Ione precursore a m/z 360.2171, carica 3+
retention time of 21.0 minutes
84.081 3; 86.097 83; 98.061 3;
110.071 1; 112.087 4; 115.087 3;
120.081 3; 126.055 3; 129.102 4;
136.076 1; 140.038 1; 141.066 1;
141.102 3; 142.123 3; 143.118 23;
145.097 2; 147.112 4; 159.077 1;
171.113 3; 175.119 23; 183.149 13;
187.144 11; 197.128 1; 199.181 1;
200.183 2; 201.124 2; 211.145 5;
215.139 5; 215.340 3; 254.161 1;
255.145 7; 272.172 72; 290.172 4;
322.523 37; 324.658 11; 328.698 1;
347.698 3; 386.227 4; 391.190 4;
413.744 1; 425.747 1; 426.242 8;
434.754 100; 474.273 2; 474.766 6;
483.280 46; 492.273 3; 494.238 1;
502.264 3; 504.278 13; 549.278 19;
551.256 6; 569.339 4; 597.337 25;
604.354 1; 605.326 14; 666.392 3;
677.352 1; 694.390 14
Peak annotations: {"175.119": "y1 +R", "272.172": "y2 +P", "502.264": "y4 +TE", "386.227": "y6²⁺ +LR", "434.754": "y7²⁺ +P", "290.172": "y7³⁺", "483.280": "y8²⁺ +P", "322.523": "y8³⁺", "211.145": "b2 +IP", "254.161": "y2-H2O", "255.145": "y2-NH3", "425.747": "y7-H2O²⁺", "426.242": "y7-NH3²⁺", "474.273": "y8-H2O²⁺", "474.766": "y8-NH3²⁺", "183.149": "a2", "597.337": "PLRTE internal", "694.390": "PPLRTE internal", "86.097": "imm L/I", "112.087": "imm R-NH3"}
Sequence: IPPLRTEPR
Probability: 99%
Mods: none; Elemental formula: C48H83N15O13; Calculated mass: 1077.6295 Da; Precursor error: -0.0 ppm; Protein: Pyruvate kinase (pykA, Q0RH54); Position in protein: 342-350; Measured neutral mass: 1077.629 Da

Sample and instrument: Species sampled: Frankia alni ACN14a. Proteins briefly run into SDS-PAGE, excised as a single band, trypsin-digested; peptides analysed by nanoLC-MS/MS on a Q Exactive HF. Recorded for this sample: strain: ACN14a. Protease: trypsin.